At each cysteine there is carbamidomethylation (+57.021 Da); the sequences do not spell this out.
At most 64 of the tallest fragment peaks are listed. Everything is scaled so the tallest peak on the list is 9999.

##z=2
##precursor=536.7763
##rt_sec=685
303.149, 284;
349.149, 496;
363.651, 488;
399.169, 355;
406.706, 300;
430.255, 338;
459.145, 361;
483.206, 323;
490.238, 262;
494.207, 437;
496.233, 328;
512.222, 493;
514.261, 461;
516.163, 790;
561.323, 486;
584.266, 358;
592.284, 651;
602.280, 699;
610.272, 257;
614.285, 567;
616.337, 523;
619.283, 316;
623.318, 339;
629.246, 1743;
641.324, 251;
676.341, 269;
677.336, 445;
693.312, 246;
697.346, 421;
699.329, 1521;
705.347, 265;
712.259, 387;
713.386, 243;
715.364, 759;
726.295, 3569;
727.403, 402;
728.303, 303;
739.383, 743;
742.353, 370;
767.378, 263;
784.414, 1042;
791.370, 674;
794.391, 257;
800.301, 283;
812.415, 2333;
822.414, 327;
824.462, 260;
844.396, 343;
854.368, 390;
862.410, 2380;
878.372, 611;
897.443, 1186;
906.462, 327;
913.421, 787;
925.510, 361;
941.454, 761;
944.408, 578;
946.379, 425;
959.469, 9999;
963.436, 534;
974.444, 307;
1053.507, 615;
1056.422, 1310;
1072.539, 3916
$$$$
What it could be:
1. LPADDKTAIE, probability 0.99
Matched intensity: 37%; Cleavages seen: 7 of 9; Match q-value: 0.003; Precursor neutral mass: 1071.538 Da; Termini: one end was not made by the enzyme
Assignments:
y5 561.323
y6 676.341
y7 791.370
y8 862.410
y9 959.469
b8 812.415
b8^2 406.706
b9 925.510
y8-18 844.396
y9-18 941.454
b8-18 794.391
a8 784.414

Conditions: Proteolysis was carried out with trypsin. Spectra from timsTOF Pro.